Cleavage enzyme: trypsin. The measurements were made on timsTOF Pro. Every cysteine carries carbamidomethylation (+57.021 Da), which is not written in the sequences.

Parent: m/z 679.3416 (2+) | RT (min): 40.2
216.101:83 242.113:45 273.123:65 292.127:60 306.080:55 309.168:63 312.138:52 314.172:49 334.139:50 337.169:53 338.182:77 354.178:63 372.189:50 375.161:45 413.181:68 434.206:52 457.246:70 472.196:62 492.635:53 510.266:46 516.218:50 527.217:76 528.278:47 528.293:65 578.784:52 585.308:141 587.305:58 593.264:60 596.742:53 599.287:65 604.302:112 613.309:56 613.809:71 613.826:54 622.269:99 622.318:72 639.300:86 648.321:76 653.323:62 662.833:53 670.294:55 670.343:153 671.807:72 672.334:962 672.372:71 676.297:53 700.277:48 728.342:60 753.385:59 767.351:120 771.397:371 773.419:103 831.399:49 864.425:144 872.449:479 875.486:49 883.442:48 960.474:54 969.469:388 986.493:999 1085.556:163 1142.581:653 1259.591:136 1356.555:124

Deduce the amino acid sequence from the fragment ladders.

Precursor: m/z 679.3416; charge: 2+; neutral mass: 1356.669 Da.

y series read C-terminus first; origin at water plus a proton (19.018):
y(n) 457.246: +438.228 = unidentified residues
y(n) 528.278: +71.032 = A
y(n) 585.308: +57.030 = G
y(n) 672.334: +87.026 = S
y(n) 771.397: +99.063 = V
y(n) 872.449: +101.052 = T
y(n) 986.493: +114.044 = N
y(n) 1085.556: +99.063 = V
y(n) 1142.581: +57.025 = G
From the final y ion to the whole peptide (MH+): 215.09 = possibly N + T, or Q + S (order not shown)

b series | from N-terminus | start H+ (1.007):
b2 216.101: +215.094 = possibly N + T, or Q + S (order not shown)
b3 273.123: +57.022 = G
b4 372.189: +99.066 = V

Together the steps give (215.094 Da)GVNTVSGA(438.228 Da), with each open stretch written as its mass.

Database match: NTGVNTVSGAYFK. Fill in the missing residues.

215.094 Da is NT, whose residues add up to 215.091.
438.228 Da is YFK, whose residues add up to 438.227.
Total: 1356.667 Da calculated, 1356.669 Da from the precursor.

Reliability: 0.99
Peak identities: [(216.101, "b_2+"), (273.123, "b_3+"), (292.127, "GAY internal"), (354.178, "b_4-H2O+"), (372.189, "b_4+"), (457.246, "y_3+"), (510.266, "y_4-H2O+"), (528.278, "y_4+"), (585.308, "y_5+"), (613.309, "y_12-H2O++"), (613.809, "y_12-NH3++"), (622.318, "y_12++"), (670.343, "prec-H2O++"), (672.334, "y_6+"), (753.385, "y_7-H2O+"), (771.397, "y_7+"), (872.449, "y_8+"), (883.442, "b_10-H2O+"), (969.469, "y_9-NH3+"), (986.493, "y_9+"), (1085.556, "y_10+"), (1142.581, "y_11+")]